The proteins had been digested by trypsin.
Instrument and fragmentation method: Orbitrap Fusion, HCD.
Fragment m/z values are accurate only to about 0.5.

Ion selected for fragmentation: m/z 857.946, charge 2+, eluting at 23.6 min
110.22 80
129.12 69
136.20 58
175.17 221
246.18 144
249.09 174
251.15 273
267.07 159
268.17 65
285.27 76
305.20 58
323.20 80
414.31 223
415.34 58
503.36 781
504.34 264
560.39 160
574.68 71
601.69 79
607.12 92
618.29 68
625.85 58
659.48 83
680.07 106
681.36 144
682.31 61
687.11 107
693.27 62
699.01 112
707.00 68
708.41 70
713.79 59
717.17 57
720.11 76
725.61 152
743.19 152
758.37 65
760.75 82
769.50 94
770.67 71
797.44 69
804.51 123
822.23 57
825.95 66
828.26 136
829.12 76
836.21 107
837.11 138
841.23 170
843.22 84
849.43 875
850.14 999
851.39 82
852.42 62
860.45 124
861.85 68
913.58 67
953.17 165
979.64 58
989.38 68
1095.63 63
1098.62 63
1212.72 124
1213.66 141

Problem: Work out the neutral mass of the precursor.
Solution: Take the m/z, subtract 1.00728, multiply what remains by 2, and you get 1713.877 Da.

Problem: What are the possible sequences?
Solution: RKEPNTANSVDISQR
Posterior probability: 0.99

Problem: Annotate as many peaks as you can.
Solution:
129.12,a1
175.17,y1
285.27,b2
414.31,b3
415.34,b3 isotope
503.36,y4
504.34,y4 isotope
618.29,y5
708.41,b6-18
769.50,a7
797.44,b7
804.51,y7
849.43,precursor-18^2+
1212.72,b11